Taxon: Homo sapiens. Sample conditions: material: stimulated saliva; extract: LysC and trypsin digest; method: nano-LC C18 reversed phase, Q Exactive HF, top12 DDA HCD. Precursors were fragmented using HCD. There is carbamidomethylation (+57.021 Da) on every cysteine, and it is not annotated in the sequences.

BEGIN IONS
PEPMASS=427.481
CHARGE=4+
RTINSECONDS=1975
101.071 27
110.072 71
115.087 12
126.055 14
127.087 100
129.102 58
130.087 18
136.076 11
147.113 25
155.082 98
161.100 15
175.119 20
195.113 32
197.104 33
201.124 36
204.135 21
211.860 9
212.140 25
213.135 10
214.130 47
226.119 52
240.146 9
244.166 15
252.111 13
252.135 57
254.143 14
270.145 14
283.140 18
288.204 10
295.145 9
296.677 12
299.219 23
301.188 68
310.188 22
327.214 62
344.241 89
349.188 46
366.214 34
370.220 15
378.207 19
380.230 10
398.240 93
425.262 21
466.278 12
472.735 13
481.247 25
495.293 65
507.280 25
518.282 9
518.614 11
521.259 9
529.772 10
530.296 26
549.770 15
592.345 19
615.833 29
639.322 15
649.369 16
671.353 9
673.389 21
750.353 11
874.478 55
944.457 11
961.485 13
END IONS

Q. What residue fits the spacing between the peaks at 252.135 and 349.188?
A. The two peaks differ by 97.053; this matches proline (P), residue mass 97.053.

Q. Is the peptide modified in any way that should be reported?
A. The answer is no.

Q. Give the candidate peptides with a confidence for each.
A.
1. GPPPQGGNKPQGPPPPGK, 0.99

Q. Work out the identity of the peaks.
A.
127.087,a2
155.082,b2
398.240,y4
301.188,y3
495.293,y5
129.102,y1-H2O
252.135,b3
874.478,y9
226.119,int. PQ
349.188,b4
195.113,int. PP
615.833,y13++
101.071,Q immonium
147.113,y1
204.135,y2
592.345,y6
283.140,int. PQG
130.087,y1-NH3
649.369,y7
549.770,b12-NH3++
296.677,y6++
518.614,y16+++ 13C
380.230,y4-H2O
529.772,b11++
518.282,y16+++
671.353,y14-NH3++
521.259,b11-NH3++

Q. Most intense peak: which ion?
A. The peak at m/z 127.087 belongs to a2, i.e. the first 2 residues (GP), charge 1+, minus CO.

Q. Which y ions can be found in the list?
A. y1, y2, y3, y4, y5, y6, y7, y9, y13 and y16.

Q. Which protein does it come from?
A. Basic salivary proline-rich protein 2 (PRB2, P02812), residues 80 to 97 (not unique: other genes encoding it, 1).

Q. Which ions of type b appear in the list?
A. b2, b3, b4 and b11.